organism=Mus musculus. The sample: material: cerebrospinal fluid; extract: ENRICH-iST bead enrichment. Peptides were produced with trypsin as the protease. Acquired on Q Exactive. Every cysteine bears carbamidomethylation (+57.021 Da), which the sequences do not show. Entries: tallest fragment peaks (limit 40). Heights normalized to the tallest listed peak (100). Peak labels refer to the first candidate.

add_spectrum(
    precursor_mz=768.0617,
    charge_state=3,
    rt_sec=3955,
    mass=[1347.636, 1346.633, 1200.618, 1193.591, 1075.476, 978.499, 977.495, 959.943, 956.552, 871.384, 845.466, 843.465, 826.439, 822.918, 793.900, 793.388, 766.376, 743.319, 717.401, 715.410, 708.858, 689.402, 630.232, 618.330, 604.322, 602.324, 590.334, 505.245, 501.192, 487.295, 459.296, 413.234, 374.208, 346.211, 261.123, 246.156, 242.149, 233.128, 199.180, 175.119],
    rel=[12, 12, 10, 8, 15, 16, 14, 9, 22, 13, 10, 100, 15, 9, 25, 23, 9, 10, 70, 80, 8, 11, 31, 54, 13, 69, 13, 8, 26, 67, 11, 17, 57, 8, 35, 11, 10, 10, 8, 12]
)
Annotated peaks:
175.12  y1
246.16  y2
602.32  y5
715.41  y6
843.47  y7
956.55  y8
1200.62  y10
793.39  y14++
261.12  b2
374.21  b3
487.30  b4
618.33  b5
717.40  b6
1346.63  b12
826.44  y7-NH3
413.23  y7-H2O++
233.13  a2
346.21  a3
459.30  a4
590.33  a5
689.40  a6
242.15  int IQ
501.19  int PSNSD
630.23  int PSNSDE
1347.64  b12 M+1
Leading candidate: PYILMVPSNSDEIQLDIQAR
Match probability: 98%
Alternative assignments: none close
Calculated monoisotopic mass: 2301.1675 Da; Intensity explained: 82%; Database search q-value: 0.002; Observed mass: 2301.163 Da; Stretches of unproven order: P1-Y2, P7-S10, D11-E12, D16-Q18